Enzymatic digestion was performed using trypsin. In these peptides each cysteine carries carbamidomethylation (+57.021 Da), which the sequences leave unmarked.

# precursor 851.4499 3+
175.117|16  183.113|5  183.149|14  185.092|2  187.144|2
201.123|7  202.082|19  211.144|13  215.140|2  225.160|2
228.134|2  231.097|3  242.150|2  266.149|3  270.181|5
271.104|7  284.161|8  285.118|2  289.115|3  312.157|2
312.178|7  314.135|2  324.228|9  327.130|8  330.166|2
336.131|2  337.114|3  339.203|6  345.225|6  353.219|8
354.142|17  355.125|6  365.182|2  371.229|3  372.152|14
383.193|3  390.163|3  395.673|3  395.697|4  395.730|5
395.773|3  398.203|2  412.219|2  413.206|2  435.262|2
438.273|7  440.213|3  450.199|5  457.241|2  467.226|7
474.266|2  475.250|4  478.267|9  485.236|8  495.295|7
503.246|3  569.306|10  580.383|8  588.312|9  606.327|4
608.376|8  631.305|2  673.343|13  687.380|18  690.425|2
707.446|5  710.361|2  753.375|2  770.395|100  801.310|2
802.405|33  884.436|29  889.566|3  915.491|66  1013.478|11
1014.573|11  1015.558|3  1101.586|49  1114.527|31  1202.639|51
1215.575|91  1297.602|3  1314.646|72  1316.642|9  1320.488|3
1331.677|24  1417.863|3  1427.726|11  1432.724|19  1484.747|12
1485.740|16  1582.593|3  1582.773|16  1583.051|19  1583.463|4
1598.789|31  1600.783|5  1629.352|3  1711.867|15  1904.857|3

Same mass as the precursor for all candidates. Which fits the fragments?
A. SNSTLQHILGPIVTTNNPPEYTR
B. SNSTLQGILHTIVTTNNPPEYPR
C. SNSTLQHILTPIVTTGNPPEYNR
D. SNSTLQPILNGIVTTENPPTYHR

Chosen: D (SNSTLQPILNGIVTTENPPTYHR).

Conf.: 0.90
Fragment annotation: 175.117 (y1); 312.178 (y2); 673.343 (y5); 770.395 (y6); 884.436 (y7); 1013.478 (y8); 1114.527 (y9); 1215.575 (y10); 1314.646 (y11); 1427.726 (y12); 1484.747 (y13); 1598.789 (y14); 1711.867 (y15); 202.082 (b2); 289.115 (b3); 390.163 (b4); 503.246 (b5); 631.305 (b6); 753.375 (y6-17); 271.104 (b3-18); 372.152 (b4-18); 485.236 (b5-18); 475.250 (a5); 183.113 (int VT-18); 183.149 (int PI-28); 187.144 (int TL-28); 201.123 (int VT); 211.144 (int PI); 215.140 (int TL); 228.134 (int LN); 231.097 (int TE); 242.150 (int LQ); 270.181 (int GIV); 324.228 (int PIL); 339.203 (int LQP); 371.229 (int GIVT); 438.273 (int PILN); 495.295 (int PILNG); 608.376 (int PILNGI); 1485.740 (y13 isotope)